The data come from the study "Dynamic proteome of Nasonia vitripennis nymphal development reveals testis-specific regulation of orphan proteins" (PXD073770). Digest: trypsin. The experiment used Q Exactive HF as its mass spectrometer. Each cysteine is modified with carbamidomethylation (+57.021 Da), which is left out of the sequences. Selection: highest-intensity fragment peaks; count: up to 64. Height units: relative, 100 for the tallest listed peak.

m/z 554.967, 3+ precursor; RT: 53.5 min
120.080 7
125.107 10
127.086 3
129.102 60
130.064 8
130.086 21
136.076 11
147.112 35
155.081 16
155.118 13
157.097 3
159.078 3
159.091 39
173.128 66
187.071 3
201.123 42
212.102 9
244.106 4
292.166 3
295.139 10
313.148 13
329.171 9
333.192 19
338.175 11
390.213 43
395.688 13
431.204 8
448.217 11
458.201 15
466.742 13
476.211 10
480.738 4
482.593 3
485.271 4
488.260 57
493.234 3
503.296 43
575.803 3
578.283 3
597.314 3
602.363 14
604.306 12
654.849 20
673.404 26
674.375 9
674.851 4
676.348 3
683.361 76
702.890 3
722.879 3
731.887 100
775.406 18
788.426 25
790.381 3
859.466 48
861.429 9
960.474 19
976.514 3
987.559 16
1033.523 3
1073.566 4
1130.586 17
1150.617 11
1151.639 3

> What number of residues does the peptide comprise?
A total of 16 residues.

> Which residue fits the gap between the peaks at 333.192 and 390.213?
Difference 57.021, in line with glycine (G) (residue mass 57.021).

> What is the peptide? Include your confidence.
LSPGGTYKADAVIGWK
Posterior probability: 0.99

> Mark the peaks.
PG-CO internal = 127.09, y1-H2O = 129.10, y1-NH3 = 130.09, immonium Y = 136.08, y1 = 147.11, PG internal = 155.08, GT internal = 159.08, immonium W = 159.09, a2 = 173.13, AD internal = 187.07, b2 = 201.12, PGG internal = 212.10, GW internal = 244.11, YK internal = 292.17, PGGT internal = 313.15, y2 = 333.19, y3 = 390.21, PGGTY internal = 476.21, y14+++ = 488.26, y4 = 503.30, y5 = 602.36, PGGTYK internal = 604.31, y12++ = 654.85, y6 = 673.40, y13-NH3++ = 674.85, y13++ = 683.36, y14-H2O++ = 722.88, y14++ = 731.89, y15++ = 775.41, y7 = 788.43, y8 = 859.47, y9 = 987.56, y10 = 1150.62